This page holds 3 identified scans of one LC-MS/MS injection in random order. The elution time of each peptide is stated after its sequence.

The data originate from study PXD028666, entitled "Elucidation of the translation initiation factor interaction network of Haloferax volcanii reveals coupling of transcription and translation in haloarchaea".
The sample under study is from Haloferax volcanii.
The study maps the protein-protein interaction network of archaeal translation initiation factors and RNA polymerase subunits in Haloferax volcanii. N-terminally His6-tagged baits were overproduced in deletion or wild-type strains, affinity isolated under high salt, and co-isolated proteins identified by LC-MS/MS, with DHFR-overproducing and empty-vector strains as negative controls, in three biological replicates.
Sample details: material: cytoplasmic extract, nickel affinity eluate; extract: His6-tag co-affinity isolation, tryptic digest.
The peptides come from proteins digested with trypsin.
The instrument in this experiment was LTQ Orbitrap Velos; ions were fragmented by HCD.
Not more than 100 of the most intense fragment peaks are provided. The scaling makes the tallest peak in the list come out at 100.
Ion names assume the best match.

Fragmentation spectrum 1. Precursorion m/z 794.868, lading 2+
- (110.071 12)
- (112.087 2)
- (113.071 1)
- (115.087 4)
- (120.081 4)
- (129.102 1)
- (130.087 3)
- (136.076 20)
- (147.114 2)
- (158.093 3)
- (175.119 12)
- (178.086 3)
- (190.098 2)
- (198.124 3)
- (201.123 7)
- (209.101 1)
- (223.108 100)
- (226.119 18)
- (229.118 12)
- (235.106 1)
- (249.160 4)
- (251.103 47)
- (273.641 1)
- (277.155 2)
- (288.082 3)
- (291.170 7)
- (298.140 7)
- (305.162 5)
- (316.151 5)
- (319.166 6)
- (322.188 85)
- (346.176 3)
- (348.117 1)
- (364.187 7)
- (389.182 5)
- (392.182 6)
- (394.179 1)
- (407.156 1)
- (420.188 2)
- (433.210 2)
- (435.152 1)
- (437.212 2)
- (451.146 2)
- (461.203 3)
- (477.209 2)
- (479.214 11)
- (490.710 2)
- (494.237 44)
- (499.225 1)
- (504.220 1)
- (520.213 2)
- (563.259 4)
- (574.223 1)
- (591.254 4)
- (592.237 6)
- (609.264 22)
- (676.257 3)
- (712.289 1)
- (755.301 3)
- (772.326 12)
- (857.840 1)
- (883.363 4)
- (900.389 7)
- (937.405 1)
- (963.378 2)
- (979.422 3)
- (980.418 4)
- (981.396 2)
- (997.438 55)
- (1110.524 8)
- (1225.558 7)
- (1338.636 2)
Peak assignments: 175.119: y1, 322.188: y2, 437.212: y3, 494.237: y4, 609.264: y5, 772.326: y6, 900.389: y7, 997.438: y8, 499.225: y8^2, 1110.524: y9, 1225.558: y10, 1338.636: y11, 251.103: b2, 364.187: b3, 479.214: b4, 158.093: y1-NH3, 305.162: y2-NH3, 420.188: y3-NH3, 477.209: y4-NH3, 591.254: y5-H2O, 592.237: y5-NH3, 755.301: y6-NH3, 883.363: y7-NH3, 979.422: y8-H2O, 980.418: y8-NH3, 490.710: y8-NH3^2, 346.176: b3-H2O, 461.203: b4-H2O, 223.108: a2, 198.124: int. PQ-CO, 201.123: int. ID-CO, 226.119: int. PQ, 229.118: int. ID, 249.160: int. YI-CO, 277.155: int. YI, 288.082: int. N(deam)GD, 389.182: int. PQY, 392.182: int. YID, 407.156: int. QYN(deam), 435.152: int. N(deam)GDF, 451.146: int. YN(deam)GD, 676.257: int. PQYN(deam)GD, 112.087: immonium R-NH3, 120.081: immonium F, 136.076: immonium Y
Sequence: SYIDLPQYN(deam)GDFR
ID confidence: 0.99
RT (min): 92.4

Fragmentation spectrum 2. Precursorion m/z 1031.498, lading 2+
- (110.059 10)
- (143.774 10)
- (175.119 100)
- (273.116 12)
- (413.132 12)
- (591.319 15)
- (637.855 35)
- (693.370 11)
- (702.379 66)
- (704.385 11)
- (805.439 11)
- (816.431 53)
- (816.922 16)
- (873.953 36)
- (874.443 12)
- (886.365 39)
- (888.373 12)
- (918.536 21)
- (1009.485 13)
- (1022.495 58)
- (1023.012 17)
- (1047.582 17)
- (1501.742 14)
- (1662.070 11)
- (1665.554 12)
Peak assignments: 175.119: y1, 591.319: y5, 704.385: y6, 805.439: y7, 918.536: y8, 1047.582: y9, 637.855: y11^2, 702.379: y12^2, 816.431: y14^2, 873.953: y15^2, 273.116: y2-NH3, 693.370: y12-H2O^2, 1501.742: y13-NH3, 413.132: b4-H2O, 1022.495: precursor-H2O^2
Sequence: EADDLDEARELTLSTIDR
ID confidence: 0.99
RT (min): 95.5

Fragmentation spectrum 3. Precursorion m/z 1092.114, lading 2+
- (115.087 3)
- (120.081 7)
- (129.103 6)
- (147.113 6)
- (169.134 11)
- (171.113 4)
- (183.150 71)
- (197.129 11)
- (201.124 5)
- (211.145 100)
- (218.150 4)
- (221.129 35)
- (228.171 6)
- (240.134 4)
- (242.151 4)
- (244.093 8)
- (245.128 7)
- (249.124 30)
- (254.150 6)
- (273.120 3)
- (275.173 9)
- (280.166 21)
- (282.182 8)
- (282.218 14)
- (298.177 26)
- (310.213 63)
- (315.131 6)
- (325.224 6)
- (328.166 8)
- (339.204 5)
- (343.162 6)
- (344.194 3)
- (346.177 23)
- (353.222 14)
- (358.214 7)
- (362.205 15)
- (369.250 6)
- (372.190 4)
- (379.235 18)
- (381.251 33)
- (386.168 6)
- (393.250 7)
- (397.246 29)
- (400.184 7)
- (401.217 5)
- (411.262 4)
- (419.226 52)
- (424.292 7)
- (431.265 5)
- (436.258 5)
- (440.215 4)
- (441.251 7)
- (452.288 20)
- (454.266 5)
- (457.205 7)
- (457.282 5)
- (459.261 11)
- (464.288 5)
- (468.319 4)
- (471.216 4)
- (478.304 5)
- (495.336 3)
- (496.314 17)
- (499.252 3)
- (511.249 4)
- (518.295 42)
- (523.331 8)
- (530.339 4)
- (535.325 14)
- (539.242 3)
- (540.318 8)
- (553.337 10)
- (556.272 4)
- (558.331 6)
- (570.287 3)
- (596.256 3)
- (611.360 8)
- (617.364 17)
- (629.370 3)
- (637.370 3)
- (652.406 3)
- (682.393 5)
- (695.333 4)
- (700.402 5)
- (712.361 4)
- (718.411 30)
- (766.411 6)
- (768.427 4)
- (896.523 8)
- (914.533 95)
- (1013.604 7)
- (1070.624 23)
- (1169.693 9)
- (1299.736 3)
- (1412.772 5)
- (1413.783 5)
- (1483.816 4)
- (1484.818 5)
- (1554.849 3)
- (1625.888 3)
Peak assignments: 147.113: y1, 218.150: y2, 275.173: y3, 362.205: y4, 419.226: y5, 518.295: y6, 617.364: y7, 718.411: y8, 914.533: y10, 1013.604: y11, 1070.624: y12, 1169.693: y13, 1412.772: y15, 1483.816: y16, 1554.849: y17, 1625.888: y18, 249.124: b2, 346.177: b3, 459.261: b4, 558.331: b5, 629.370: b6, 700.402: b7, 129.103: y1-H2O, 201.124: y2-NH3, 344.194: y4-H2O, 401.217: y5-H2O, 896.523: y10-H2O, 328.166: b3-H2O, 441.251: b4-H2O, 540.318: b5-H2O, 611.360: b6-H2O, 682.393: b7-H2O, 221.129: a2, 431.265: a4, 169.134: int. VP-CO, 171.113: int. VA, 183.150: int. PL-CO, 197.129: int. VP, 211.145: int. PL, 242.151: int. VAA, 244.093: int. NE, 245.128: int. FP, 254.150: int. GVP, 273.120: int. GSGA, 280.166: int. PVT-H2O, 298.177: int. PVT, 310.213: int. PLV, 315.131: int. ANE, 343.162: int. NEV, 353.222: int. VGVP, 358.214: int. FPL, 381.251: int. PLVA, 386.168: int. AANE, 397.246: int. VPVT, 400.184: int. NEVG, 452.288: int. PLVAA, 457.282: int. FPLV, 496.314: int. PVTVV, 553.337: int. PVTVVG, 120.081: immonium F, 1413.783: y15 M+1, 1484.818: y16 M+1
Sequence: TFPLVAAANEVGVPVTVVGSGAK
ID confidence: 0.90
RT (min): 120.5